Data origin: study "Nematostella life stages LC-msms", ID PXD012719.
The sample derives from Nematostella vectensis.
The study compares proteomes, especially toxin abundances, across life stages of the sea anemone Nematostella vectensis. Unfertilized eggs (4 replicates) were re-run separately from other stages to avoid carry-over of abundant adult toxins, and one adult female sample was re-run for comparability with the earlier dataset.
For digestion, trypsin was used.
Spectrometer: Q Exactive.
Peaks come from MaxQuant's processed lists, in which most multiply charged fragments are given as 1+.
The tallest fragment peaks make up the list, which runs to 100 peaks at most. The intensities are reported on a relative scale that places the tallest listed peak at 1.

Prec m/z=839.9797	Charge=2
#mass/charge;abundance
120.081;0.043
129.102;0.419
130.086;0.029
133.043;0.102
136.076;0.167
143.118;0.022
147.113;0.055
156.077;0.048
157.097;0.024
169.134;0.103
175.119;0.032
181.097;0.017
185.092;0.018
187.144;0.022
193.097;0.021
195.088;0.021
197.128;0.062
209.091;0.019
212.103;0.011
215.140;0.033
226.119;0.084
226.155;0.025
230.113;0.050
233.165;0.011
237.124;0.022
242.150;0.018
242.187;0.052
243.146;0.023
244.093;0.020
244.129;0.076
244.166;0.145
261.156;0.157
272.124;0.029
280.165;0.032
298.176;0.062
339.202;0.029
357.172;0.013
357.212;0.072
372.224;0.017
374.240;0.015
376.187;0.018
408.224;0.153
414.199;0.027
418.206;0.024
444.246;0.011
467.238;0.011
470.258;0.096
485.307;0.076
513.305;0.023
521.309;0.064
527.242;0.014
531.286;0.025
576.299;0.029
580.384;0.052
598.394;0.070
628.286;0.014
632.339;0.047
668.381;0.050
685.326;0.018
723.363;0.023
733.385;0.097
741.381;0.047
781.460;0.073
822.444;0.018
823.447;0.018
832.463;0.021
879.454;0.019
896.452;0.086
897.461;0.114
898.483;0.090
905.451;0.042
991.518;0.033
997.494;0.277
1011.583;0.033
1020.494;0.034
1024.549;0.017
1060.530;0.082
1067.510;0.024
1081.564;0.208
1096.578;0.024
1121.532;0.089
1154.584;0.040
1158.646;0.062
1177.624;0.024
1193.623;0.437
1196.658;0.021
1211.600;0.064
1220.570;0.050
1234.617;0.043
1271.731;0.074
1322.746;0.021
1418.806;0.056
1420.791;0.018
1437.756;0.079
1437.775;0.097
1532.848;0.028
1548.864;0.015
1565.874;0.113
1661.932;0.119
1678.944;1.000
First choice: IKDKLGQDLFLFNK
Match confidence: very high
Mods: none; Monoisotopic mass: 1677.9454 Da; Precursor error: -0.3 ppm; Backbone bonds with an ion: 12 of 13; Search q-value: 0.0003; Protein: Lethal giant larvae homologue 2 domain-containing protein (NEMVEDRAFT_v1g85009, A7RKR7); Position in protein: 17-30; Measured neutral mass: 1677.945 Da
Fragment matches: 1678.944 [precursor], 129.102 [y1-H2O], 1081.564 [y9], 261.156 [y2], 408.224 [y3], 1565.874 [y13], 1437.775 [y12], 485.307 [b4], 244.129 [y2-NH3], 1271.731 [b11], 781.460 [y6], 357.212 [b3], 598.394 [b5], 521.309 [y4], 1158.646 [b10], 1418.806 [b12], 147.113 [y1], 580.384 [b5-H2O], 242.187 [b2], 668.381 [y5], 120.081 [immonium F], 1011.583 [b9], 130.086 [y1-NH3], 339.202 [b3-H2O], 1532.848 [b13], 414.199 [internal-LGQD], 1177.624 [y10-NH3], 243.146 [y2-H2O], 1322.746 [y11], 879.454 [y7-NH3], 376.187 [internal-DLF], 372.224 [internal-KDK], 1024.549 [y8]